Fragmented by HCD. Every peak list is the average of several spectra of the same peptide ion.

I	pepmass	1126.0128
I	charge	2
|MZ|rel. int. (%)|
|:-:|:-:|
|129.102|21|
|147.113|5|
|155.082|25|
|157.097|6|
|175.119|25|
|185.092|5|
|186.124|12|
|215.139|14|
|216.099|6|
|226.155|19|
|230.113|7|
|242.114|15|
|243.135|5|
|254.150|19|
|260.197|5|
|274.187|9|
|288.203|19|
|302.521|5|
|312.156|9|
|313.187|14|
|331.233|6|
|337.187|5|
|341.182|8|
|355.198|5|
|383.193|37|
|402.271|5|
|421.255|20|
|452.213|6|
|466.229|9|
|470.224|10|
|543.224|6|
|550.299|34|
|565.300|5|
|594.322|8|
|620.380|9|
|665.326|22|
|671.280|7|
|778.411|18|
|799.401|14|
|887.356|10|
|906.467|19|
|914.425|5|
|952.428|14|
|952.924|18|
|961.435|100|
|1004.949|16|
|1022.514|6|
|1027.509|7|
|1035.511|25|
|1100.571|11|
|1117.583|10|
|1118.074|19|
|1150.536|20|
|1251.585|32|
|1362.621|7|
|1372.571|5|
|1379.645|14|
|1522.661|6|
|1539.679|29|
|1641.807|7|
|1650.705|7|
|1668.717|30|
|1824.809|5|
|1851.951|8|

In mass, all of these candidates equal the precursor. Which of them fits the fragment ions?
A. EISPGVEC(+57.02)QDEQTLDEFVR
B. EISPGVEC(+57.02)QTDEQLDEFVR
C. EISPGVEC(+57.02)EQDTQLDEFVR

Choice B (EISPGVEC(+57.02)QTDEQLDEFVR). b and y ions matched to peaks: 15 for A, 17 for B and 14 for C.

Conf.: confident
Assigned peaks:
int. GV-CO: 129.102
int. PG: 155.082
int. GV: 157.097
y1: 175.119
int. SP: 185.092
a2: 215.139
int. QT: 230.113
int. SPG: 242.114
b2: 243.135
int. PGV: 254.150
y2: 274.187
b3-H2O: 312.156
int. SPGV: 341.182
int. ISPG: 355.198
int. PGVE: 383.193
y3: 421.255
b5-H2O: 466.229
int. PGVEC(+57.02): 543.224
y4: 550.299
b6-H2O: 565.300
y5: 665.326
int. PGVEC(+57.02)Q: 671.280
y6: 778.411
y7: 906.467
y16-H2O++: 952.428
y16-NH3++: 952.924
y16++: 961.435
y17++: 1004.949
y8: 1035.511
y9: 1150.536
y10: 1251.585
y11-NH3: 1362.621
y11: 1379.645
y12-NH3: 1522.661
y12: 1539.679
y13-H2O: 1650.705
y13: 1668.717
y15: 1824.809